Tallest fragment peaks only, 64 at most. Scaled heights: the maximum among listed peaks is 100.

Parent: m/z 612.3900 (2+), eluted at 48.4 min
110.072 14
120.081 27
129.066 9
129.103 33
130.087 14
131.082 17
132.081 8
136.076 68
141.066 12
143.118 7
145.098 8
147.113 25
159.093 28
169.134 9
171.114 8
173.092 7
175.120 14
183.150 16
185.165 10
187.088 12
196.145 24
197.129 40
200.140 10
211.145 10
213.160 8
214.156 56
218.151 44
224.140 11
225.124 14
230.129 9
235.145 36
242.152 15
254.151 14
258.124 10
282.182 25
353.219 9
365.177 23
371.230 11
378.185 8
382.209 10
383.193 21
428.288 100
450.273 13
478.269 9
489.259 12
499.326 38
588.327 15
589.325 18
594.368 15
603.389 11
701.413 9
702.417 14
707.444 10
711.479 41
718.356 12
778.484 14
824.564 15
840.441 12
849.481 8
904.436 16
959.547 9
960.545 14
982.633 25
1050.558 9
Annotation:
y1+: 147.113
y2+: 218.151
y4+: 428.288
y5+: 499.326
y7+: 711.479
y8+: 824.564
y10+: 982.633
b2+: 242.152
y1-H2O+: 129.103
y1-NH3+: 130.087
y2-H2O+: 200.140
b2-H2O+: 224.140
b2-NH3+: 225.124
b4-H2O+: 382.209
b4-NH3+: 383.193
b6-H2O+: 594.368
b7-H2O+: 707.444
b8-H2O+: 778.484
a2+: 214.156
p-H2O++: 603.389
int LG-CO: 143.118
int LG: 171.114
int PI-CO: 183.150
int IV-CO: 185.165
int PI: 211.145
int IV: 213.160
int IAP: 282.182
int APIA: 353.219
int GTIV: 371.230
Top hit: QLGTIVIAPIAK
Match probability: 99%
Modified residues: none | Chemical formula: C57H102N14O15 | Mass error: +0.4 ppm | Bonds covered: 7 of 11 | Neutral mass: 1222.765 Da

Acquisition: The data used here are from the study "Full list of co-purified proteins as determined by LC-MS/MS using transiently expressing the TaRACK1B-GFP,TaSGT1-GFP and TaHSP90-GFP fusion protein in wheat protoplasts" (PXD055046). Sampled organism(s): Triticum aestivum. GFP-tagged wheat proteins TaRACK1B, TaSGT1 and TaHSP90 were transiently expressed in wheat protoplasts and immunoprecipitated to identify their co-purifying interacting proteins by LC-MS/MS. Each run holds the pull-down of one bait protein. Sample details: material: protoplasts; genotype: transient expression of TaSGT1-GFP; treatment: bait TaSGT1-GFP; time: 16 h after transfection; extract: immunoprecipitation eluate. The digesting enzyme was trypsin. Fragmentation: HCD.